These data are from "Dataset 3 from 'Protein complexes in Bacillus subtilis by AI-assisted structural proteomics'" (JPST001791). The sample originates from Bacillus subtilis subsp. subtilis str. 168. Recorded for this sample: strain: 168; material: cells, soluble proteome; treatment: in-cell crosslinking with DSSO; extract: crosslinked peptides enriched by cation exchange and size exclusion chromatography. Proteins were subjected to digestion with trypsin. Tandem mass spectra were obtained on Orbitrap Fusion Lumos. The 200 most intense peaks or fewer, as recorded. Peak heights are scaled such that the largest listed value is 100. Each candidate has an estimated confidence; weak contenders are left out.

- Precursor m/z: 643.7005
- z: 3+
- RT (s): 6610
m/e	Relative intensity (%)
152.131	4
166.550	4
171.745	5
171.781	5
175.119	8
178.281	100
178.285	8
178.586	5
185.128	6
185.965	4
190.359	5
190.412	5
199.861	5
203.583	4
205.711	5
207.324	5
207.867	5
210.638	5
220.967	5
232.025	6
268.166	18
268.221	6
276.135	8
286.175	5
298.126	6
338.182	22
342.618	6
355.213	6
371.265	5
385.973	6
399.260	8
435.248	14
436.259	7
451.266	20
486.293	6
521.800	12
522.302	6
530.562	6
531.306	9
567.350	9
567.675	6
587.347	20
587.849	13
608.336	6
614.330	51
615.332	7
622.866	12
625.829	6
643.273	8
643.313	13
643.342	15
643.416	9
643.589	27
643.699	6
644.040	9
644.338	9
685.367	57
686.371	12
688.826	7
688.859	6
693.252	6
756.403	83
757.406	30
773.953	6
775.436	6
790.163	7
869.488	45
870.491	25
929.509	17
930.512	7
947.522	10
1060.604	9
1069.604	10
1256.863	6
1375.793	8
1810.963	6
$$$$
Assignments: y1 +R = 175.119, y2 +Y = 338.182, y3 +L = 451.266, y4 +Y = 614.330, y5 +A = 685.367, y6 +A = 756.403, y7 +L = 869.488, y7^2 = 435.248, y9 +SL = 1069.604, b3 +VSV = 286.175, b4 +L = 399.260, b5 +S = 486.293, b9 = 947.522, b10 +L = 1060.604, b3-H2O = 268.166, b6-H2O = 567.350, b9-H2O = 929.509, a4 = 371.265, prec^3 = 643.699, internal-LA = 185.128, internal-FQ = 276.135, y4+i = 615.332, prec^3+i = 644.040, y5+i = 686.371, y6+i = 757.406, y7+i = 870.491, b9-H2O+i = 930.512
Leading candidate: VSVLSVFQSLLAAYLYR
Est. probability: 99%
Mods: none
Calculated monoisotopic mass: 1928.0771 Da
Precursor mass error: +1.3 ppm
Intensity explained: 53%
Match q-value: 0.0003
From protein: Surfactin synthase subunit 1 (srfAA, P27206)
Residues: 248-264
Taxon: Bacillus subtilis
Observed mass: 1928.080 Da
Order not fixed by the main ion series: V1-V3, V6-Q8